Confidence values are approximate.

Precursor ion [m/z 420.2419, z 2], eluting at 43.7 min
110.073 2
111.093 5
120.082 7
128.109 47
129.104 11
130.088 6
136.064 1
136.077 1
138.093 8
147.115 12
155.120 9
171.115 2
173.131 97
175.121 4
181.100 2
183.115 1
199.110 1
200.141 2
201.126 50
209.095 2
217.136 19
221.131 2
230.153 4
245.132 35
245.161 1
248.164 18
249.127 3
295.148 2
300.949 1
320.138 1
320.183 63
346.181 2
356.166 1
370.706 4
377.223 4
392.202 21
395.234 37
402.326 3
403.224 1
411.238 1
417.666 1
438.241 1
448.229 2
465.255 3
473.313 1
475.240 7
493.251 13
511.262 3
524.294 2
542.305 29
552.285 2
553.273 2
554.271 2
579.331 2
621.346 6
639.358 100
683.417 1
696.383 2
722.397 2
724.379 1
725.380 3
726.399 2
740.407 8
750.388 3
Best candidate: VTPFFTK
ID confidence: 99%
Molecular formula: C42H62N8O10
Calculated monoisotopic mass: 838.4589 Da
Error: +12.3 ppm
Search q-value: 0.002
Source protein: Chemotaxis protein (C122C_1396, A0A9Q3SXC0)
Order not fixed by the main ion series: none
What each peak is: [(147.115, "y(1)"), (248.164, "y(2)"), (395.234, "y(3)"), (542.305, "y(4)"), (639.358, "y(5)"), (320.183, "y(5)²⁺"), (740.407, "y(6)"), (370.706, "y(6)²⁺"), (201.126, "b(2)"), (129.104, "y(1)-H2O"), (130.088, "y(1)-NH3"), (230.153, "y(2)-H2O"), (377.223, "y(3)-H2O"), (524.294, "y(4)-H2O"), (621.346, "y(5)-H2O"), (722.397, "y(6)-H2O"), (183.115, "b(2)-H2O"), (173.131, "a(2)"), (411.238, "prec-H2O²⁺"), (171.115, "internal TP-CO"), (181.100, "internal TP-H2O"), (199.110, "internal TP"), (217.136, "internal PF-CO"), (221.131, "internal FT-CO"), (245.132, "internal PF"), (249.127, "internal FT"), (295.148, "internal FF"), (346.181, "internal TPF"), (392.202, "internal PFF"), (493.251, "internal TPFF"), (120.082, "Imm-F")]

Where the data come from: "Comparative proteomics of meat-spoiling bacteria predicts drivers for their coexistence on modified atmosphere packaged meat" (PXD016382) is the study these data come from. Experimental condition: material: bacterial cells; medium: meat simulation medium; time: exponential growth phase. Protease: trypsin. Measured on Q Exactive HF-X (HCD).